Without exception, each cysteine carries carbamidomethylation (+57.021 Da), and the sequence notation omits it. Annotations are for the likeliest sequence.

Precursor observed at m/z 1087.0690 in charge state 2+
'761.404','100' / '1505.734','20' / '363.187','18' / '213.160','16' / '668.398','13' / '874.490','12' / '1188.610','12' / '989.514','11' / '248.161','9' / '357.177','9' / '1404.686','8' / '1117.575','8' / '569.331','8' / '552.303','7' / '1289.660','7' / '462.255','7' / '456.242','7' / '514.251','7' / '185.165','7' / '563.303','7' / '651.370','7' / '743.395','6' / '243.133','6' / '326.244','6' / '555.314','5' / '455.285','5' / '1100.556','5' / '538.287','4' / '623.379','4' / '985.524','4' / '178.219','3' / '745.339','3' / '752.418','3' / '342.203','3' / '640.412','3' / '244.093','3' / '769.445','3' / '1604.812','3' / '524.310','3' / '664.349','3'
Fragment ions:
248.161: y2
363.187: y3
462.255: y4
563.303: y5
664.349: y6
761.404: y7
874.490: y8
989.514: y9
1117.575: y10
1188.610: y11
1289.660: y12
1404.686: y13
1505.734: y14
1604.812: y15
213.160: b2
326.244: b3
455.285: b4
569.331: b5
668.398: b6
769.445: b7
985.524: b9
743.395: y7-H2O
1100.556: y10-NH3
552.303: b5-NH3
651.370: b6-NH3
752.418: b7-NH3
185.165: a2
640.412: a6
243.133: int(LE)
244.093: int(EN)
342.203: int(VLE)
357.177: int(LEN)
456.242: int(VLEN)
514.251: int(PTTVD)
Candidates, best first: {"LVLENVTDTAQDIPTTVDTK": "secure, 99%"}
Monoisotopic mass: 2172.1162 Da
Error: +3.4 ppm
Cleavages seen: 17 of 19
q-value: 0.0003

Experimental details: Sample conditions: run type: standard; material: synthetic tryptic peptide pool. How were the spectra acquired? On Orbitrap Fusion ETD, using HCD. Origin: chemical peptide synthesis.